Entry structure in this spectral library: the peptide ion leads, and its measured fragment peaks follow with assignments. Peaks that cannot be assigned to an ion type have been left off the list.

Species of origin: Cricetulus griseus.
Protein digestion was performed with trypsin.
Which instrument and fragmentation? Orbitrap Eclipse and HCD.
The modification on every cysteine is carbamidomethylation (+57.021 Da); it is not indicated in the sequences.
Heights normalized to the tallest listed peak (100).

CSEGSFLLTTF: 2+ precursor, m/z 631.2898
```text
133.042|29% a1;
166.086|62% y1;
220.075|21% a2;
248.071|23% b2;
249.123|30% y2-H2O;
267.133|100% y2;
377.113|14% b3;
650.229|22% b6-H2O;
668.239|25% b6;
763.307|23% b7-H2O;
781.315|39% b7
```
Match probability: 0.99

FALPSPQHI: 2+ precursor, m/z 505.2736
```text
110.071|40% H immonium;
120.080|100% F immonium;
157.096|6% internal PS-CO;
183.149|11% internal LP-CO;
185.092|8% internal PS;
191.117|37% a2;
211.144|6% internal LP;
219.113|79% b2;
269.158|23% y2;
339.681|30% y6^2;
363.175|6% internal PQH;
396.223|7% y7^2;
410.203|8% internal PSPQ;
494.270|36% y4;
581.303|15% y5;
660.349|15% y6-H2O;
678.355|69% y6;
791.445|8% y7
```
Match probability: 0.99

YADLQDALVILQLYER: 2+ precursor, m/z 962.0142
```text
175.119|21% y1;
201.124|13% internal DL-CO;
207.112|22% a2;
229.118|10% internal DL;
235.108|22% b2;
300.156|12% internal ADL;
350.134|84% b3;
357.176|13% internal DLQ;
467.228|13% y3;
580.310|22% y4;
706.307|15% b6;
708.367|33% y5;
821.451|57% y6;
934.537|84% y7;
1033.597|100% y8;
1146.684|61% y9;
1217.733|46% y10;
1332.754|71% y11;
1443.776|15% y12-NH3;
1460.812|60% y12
```
Match probability: 0.99